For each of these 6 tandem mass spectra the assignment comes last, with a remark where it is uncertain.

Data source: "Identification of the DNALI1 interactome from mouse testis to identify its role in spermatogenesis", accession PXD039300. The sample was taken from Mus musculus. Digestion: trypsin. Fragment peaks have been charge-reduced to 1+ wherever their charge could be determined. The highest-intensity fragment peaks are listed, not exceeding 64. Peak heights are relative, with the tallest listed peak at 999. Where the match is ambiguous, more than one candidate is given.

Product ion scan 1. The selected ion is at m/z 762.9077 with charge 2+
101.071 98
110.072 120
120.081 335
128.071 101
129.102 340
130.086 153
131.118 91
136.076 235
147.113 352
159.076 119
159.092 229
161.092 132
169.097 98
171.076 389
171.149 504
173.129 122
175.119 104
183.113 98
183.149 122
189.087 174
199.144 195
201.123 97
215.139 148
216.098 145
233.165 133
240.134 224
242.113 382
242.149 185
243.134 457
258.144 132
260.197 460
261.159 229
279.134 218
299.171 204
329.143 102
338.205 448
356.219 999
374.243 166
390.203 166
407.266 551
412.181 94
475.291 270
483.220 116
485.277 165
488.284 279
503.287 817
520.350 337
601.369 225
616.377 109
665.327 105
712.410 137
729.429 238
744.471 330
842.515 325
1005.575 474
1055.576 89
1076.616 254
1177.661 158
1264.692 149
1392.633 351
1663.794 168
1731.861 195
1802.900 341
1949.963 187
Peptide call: TSASTAYLQINNLK picked at isotope +1 (confidence 99%)
Interpreted peaks:
503.287,y8++
1005.575,y8
260.197,y2
171.076,b2-H2O
242.113,b3-H2O
147.113,y1
129.102,y1-H2O
842.515,y7
488.284,y4
1076.616,y9
729.429,y6
136.076,Imm-Y
601.369,y5
189.087,b2
374.243,y3
1177.661,y10
130.086,y1-NH3
1264.692,y11
712.410,y6-NH3
161.092,a2
329.143,b4-H2O
101.071,Imm-Q

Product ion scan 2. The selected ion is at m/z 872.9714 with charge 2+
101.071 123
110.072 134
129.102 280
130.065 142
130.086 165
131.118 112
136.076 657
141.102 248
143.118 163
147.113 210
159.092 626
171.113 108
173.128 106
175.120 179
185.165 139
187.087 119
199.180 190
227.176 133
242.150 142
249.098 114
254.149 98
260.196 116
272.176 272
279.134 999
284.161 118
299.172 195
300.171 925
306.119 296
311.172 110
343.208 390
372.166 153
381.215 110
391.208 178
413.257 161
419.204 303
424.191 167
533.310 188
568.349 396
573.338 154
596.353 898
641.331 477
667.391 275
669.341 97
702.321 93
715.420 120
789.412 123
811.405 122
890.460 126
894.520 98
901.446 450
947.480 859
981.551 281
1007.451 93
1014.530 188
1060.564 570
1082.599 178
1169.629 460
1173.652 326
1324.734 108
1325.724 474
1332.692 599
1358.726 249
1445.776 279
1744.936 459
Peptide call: LWIYSTSNLAPGVPAR (confidence 75%)
Interpreted peaks:
300.171,b2
596.353,y6
136.076,Imm-Y
159.092,Imm-W
1332.692,y13
1169.629,y12
1744.936,precursor
343.208,y3
981.551,y10
1445.776,y14
667.391,y7
272.176,a2
299.172,int NLA
175.120,y1
1082.599,y11
413.257,b3
254.149,int PGV
894.520,y9

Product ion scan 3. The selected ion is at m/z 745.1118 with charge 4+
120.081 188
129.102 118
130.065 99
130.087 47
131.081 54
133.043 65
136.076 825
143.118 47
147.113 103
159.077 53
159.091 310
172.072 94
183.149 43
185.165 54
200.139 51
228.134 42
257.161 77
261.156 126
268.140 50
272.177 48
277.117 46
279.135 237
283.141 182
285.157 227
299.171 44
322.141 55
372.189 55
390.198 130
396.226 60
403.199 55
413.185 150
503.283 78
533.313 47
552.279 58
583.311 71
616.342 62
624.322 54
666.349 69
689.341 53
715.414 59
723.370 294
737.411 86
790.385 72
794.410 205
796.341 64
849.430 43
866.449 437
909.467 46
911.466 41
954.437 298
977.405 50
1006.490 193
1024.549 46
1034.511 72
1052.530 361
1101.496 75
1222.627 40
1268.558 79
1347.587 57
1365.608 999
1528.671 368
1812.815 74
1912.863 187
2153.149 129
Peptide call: QRPGQGLEWIGNIYPSDFETHYNQK (confidence 75%)
Interpreted peaks:
1365.608,y11
136.076,Imm-Y
866.449,b8
1528.671,y12
1052.530,b9
159.091,Imm-W
285.157,int IGN
120.081,Imm-F
283.141,int PGQ
129.102,y1-H2O
147.113,y1
172.072,int GN
737.411,b7
1268.558,y10
257.161,y2-H2O
1812.815,y15
790.385,y6
1034.511,b9-H2O
583.311,b10++
552.279,y4
1347.587,y11-H2O
372.189,y3-NH3
624.322,b6
689.341,y5
200.139,int NI-CO
268.140,b2-NH3
130.087,y1-NH3
277.117,int FE
299.171,int QGL
849.430,b8-NH3
228.134,int NI
1222.627,b11

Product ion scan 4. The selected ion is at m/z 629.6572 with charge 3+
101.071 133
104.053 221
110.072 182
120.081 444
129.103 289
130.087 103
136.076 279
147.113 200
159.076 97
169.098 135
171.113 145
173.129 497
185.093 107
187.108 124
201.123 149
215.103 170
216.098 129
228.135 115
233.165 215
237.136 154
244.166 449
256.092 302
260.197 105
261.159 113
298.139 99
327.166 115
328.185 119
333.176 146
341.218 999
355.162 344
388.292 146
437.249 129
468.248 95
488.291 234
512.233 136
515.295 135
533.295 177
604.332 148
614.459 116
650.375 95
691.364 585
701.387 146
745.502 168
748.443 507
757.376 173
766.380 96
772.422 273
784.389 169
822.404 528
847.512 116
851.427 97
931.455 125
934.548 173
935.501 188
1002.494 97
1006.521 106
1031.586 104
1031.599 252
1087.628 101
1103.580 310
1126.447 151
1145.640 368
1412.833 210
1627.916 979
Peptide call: GE[Dehydrated]SVLTQSPAIMSASLGEK (confidence 35%); alternatively GES[Dehydrated]VLTQSPAIMSASLGEK (confidence 30%); alternatively GESVLT[Dehydrated]QSPAIMSASLGEK (confidence 15%); alternatively GESVLTQS[Dehydrated]PAIMSASLGEK (confidence 10%)
Interpreted peaks for the leading candidate:
691.364,y7
822.404,y8
355.162,b4
1103.580,y11
256.092,b3
129.103,y1-H2O
104.053,Imm-M
147.113,y1
935.501,y9
533.295,y5
784.389,b8
604.332,y6
333.176,y3
101.071,Imm-Q
327.166,a4
1006.521,y10
130.087,y1-NH3
298.139,int E[Dehydrated]SV
766.380,b8-H2O
468.248,b5

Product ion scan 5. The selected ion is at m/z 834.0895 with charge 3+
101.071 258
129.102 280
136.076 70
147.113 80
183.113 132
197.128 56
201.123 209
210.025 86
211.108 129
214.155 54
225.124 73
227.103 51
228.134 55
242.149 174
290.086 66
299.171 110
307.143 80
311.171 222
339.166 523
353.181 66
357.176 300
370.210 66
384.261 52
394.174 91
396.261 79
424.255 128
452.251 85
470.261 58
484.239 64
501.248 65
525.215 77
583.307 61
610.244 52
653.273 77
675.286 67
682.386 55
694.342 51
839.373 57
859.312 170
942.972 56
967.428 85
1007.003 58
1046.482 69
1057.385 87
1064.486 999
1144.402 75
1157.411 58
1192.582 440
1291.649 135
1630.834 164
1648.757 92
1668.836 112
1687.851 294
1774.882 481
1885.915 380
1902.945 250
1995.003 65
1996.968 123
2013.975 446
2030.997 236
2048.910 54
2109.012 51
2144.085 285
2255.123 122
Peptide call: EVQLEQSGPQLKTPGETVEISCK (confidence 60%)
Interpreted peaks:
339.166,b3-H2O
2013.975,y19-NH3
1192.582,b11-NH3
357.176,b3
2144.085,y20
129.102,y1-H2O
101.071,Imm-Q
2030.997,y19
201.123,a2
1291.649,y12
211.108,b2-H2O
2255.123,y21-NH3
452.251,b4-H2O
147.113,y1
484.239,int PGETV
1007.003,y19-H2O++
470.261,b4
942.972,y18-NH3++

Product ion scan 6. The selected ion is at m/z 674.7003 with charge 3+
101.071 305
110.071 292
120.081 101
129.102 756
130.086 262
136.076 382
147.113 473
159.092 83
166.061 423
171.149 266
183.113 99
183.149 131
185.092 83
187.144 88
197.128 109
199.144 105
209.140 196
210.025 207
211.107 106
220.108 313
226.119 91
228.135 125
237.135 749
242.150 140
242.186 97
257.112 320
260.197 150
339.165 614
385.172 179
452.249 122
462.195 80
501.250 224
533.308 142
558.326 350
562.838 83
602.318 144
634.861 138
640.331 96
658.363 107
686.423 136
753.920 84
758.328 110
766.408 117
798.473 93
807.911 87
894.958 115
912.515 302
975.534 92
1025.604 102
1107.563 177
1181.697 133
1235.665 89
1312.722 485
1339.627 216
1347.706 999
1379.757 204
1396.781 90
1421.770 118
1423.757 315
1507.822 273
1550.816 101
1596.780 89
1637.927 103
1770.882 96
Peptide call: [Formyl]-EVQLQQSGPELVKPGASVK (confidence 85%)
Interpreted peaks:
129.102,y1-H2O
147.113,y1
558.326,y6
257.112,b2
101.071,Imm-Q
1507.822,y15-NH3
130.086,y1-NH3
1379.757,y14-NH3
385.172,b3
634.861,y13++
686.423,y7
1181.697,y12
1637.927,y16
226.119,int PGA
1396.781,y14
753.920,y15-H2O++
562.838,y11++